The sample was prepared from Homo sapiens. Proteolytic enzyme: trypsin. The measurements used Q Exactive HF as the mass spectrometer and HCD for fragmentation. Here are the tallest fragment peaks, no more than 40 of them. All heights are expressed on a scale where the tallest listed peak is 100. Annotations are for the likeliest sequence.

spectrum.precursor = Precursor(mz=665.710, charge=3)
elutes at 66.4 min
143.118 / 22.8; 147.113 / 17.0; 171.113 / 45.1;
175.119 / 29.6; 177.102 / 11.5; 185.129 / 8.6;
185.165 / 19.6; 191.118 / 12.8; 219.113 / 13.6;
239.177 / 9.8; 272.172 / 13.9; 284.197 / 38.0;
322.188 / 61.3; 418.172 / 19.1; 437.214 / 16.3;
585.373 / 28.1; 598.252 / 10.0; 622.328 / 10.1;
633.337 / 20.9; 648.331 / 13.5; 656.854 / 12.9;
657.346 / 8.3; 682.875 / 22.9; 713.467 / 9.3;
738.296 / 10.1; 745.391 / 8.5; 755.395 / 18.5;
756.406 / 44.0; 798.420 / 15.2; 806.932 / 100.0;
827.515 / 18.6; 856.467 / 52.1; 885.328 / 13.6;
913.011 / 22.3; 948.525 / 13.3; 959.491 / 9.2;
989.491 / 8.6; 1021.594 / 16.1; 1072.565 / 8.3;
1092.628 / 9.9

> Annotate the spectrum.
[(175.119, "y1"), (585.373, "y5"), (713.467, "y6"), (827.515, "y7"), (1021.594, "y8"), (1092.628, "y9"), (682.875, "y12 2+"), (756.406, "y13 2+"), (806.932, "y14 2+"), (856.467, "y15 2+"), (913.011, "y16 2+"), (948.525, "y17 2+"), (171.113, "b2"), (284.197, "b3"), (798.420, "y14-NH3 2+"), (143.118, "a2"), (185.129, "internal AL")]

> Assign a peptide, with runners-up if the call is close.
  VALVTFNSAAH(+57.02)NKPSLIR, very likely, 90%